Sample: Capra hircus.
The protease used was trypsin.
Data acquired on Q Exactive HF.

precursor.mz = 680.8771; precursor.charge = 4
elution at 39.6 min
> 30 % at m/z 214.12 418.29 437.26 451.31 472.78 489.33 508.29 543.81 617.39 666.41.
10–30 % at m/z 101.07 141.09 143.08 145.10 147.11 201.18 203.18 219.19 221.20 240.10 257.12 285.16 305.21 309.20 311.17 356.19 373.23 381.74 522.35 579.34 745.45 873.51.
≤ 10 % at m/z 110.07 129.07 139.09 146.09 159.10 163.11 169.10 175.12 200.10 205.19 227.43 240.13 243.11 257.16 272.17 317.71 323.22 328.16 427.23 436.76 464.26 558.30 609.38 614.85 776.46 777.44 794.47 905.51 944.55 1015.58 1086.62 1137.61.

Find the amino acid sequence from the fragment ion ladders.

A neutral mass of 2719.479 Da follows from the precursor at m/z 680.8771 with charge 4+.

In the y series, reading runs from the C-terminus and begins at water plus a proton (19.018):
y1 451.31: +432.29 = K(+304.21)
y2 522.35: +71.04 = A
y3 609.38: +87.03 = S
y4 666.41: +57.03 = G
y5 794.47: +128.06 = Q
y(n) 1137.61: +343.14 = a gap of unknown composition
From the last y ion to the whole peptide (MH+): 1582.88 = a gap of unknown composition

Reading the b ions from the N-terminus, with a proton (1.007) as the start:
b1 418.29: +417.28 = L/I with the terminal +304.21
b2 489.33: +71.04 = A
b3 617.39: +128.06 = Q
b4 745.45: +128.06 = Q
b5 873.51: +128.06 = Q
b6 944.55: +71.04 = A
b7 1015.58: +71.03 = A
b8 1086.62: +71.04 = A

Between the cleavages of b 1086.62 and y 1137.61, by the precursor mass: 497.26 = a gap of unknown composition

The steps fix [iTRAQ8plex]-LAQQQAAA(497.26 Da)(343.14 Da)QGSAK[iTRAQ8plex], where a mass stands for residues that they leave open. L = Leu or Ile.

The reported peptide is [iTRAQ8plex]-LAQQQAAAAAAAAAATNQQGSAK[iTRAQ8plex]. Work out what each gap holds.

The gap of 497.26 is AAAAAAA, calculated 497.260.
The gap of 343.14 is TNQ, calculated 343.149.
Whole peptide: calculated 2719.483 Da, measured 2719.479.

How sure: 0.99
Marked peaks:
101.07  immonium Q
214.12  AAA internal
305.21  intact tag
328.16  AQQ internal
418.29  b(1)
451.31  y(1)
489.33  b(2)
522.35  y(2)
609.38  y(3)
617.39  b(3)
666.41  y(4)
745.45  b(4)
776.46  y(5)-H2O
777.44  y(5)-NH3
794.47  y(5)
873.51  b(5)
944.55  b(6)
1015.58  b(7)
1086.62  b(8)
1137.61  y(8)